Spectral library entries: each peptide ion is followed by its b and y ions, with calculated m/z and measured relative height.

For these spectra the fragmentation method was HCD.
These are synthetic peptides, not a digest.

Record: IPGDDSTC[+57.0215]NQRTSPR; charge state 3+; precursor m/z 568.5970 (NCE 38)
795.850 (I=22) y14++
765.336 (I=1) b14++
747.323 (I=100) y13++
744.411 (I=1) y6
718.813 (I=21) y12++
716.810 (I=1) b13++
661.299 (I=33) y11++
616.353 (I=1) y5
603.786 (I=44) y10++
560.270 (I=6) y9++
509.746 (I=4) y8++
460.251 (I=4) y4
429.731 (I=1) y7++
383.193 (I=1) b4
372.709 (I=1) y6++
359.204 (I=3) y3
308.680 (I=1) y5++
272.172 (I=4) y2
211.144 (I=2) b2
175.119 (I=4) y1

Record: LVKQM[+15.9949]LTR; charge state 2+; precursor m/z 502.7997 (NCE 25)
891.508 (I=2) y7
830.480 (I=1) b7
792.440 (I=39) y6
729.433 (I=3) b6
664.345 (I=28) y5
616.349 (I=1) b5
536.286 (I=6) y4
469.313 (I=4) b4
446.258 (I=25) y7++
396.723 (I=100) y6++
389.251 (I=3) y3
365.220 (I=2) b6++
341.255 (I=2) b3
276.167 (I=3) y2
213.160 (I=14) b2
175.119 (I=5) y1

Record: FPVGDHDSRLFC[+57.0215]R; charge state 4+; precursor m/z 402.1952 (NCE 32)
838.435 (I=3) y6
681.323 (I=52) y11++
631.788 (I=99) y10++
603.278 (I=10) y9++
595.302 (I=12) y4
545.764 (I=79) y8++
486.902 (I=4) y12+++
482.218 (I=8) y3
477.235 (I=26) y7++
454.551 (I=17) y11+++
421.528 (I=21) y10+++
419.721 (I=100) y6++
364.179 (I=13) y8+++
335.150 (I=4) y2
245.128 (I=3) b2
175.119 (I=46) y1